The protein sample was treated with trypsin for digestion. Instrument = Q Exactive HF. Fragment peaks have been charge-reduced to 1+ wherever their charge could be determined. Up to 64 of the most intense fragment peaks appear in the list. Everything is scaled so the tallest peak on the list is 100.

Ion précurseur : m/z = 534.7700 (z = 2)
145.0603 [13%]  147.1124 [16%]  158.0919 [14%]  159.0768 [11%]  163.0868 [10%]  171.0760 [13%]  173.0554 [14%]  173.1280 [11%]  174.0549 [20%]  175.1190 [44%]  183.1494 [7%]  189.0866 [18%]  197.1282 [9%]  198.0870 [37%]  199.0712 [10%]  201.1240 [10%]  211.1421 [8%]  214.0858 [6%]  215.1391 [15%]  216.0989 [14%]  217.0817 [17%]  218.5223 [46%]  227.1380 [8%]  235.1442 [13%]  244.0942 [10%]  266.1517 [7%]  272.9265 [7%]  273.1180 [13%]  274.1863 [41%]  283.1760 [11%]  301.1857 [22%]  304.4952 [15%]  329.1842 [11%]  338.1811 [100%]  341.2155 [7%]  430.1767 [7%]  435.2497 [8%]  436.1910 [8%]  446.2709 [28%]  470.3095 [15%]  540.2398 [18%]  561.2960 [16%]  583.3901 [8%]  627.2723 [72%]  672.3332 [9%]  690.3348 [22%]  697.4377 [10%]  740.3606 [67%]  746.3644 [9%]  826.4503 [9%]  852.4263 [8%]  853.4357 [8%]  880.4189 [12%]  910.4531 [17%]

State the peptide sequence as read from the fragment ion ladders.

The precursor's neutral mass is 1067.525 Da, given m/z 534.7700 and charge 2+.

Starting from water plus a proton (19.018), the y series reads from the C-terminus:
y1 175.1190: +156.1012 = R
y2 338.1811: +163.0621 = Y
y4 540.2398: +202.0587 = a gap that could be A + M, or C + V, or D + S
y5 627.2723: +87.0325 = S
y6 740.3606: +113.0883 = L/I
y7 853.4357: +113.0751 = L/I
y8 910.4531: +57.0174 = G
The whole peptide (MH+) lies 158.08 above the last y ion, matching a gap that could be A + S, or G + T

The b series goes from the N-terminus, and its starting value is a proton (1.007):
b2 159.0768: +158.0695 = a gap that could be A + S, or G + T
b3 216.0989: +57.0221 = G
b4 329.1842: +113.0853 = L/I

Together the steps give (158.0695 Da)GLLS(202.0587 Da)YR, with each open stretch written as its mass. Leu and Ile weigh the same, so both are written L.

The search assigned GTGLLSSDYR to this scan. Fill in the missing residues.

GT weighs 158.069, for the gap of 158.0695.
SD weighs 202.059, for the gap of 202.0587.
Total: 1067.525 Da calculated, 1067.525 Da from the precursor.

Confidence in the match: very strong
Marked peaks: 158.09 y1-NH3; 159.08 b2; 173.13 internal LS-CO; 175.12 y1; 198.09 b3-H2O; 201.12 internal LS; 216.10 b3; 301.19 a4; 329.18 b4; 338.18 y2; 436.19 y3-NH3; 540.24 y4; 627.27 y5; 740.36 y6; 853.44 y7; 910.45 y8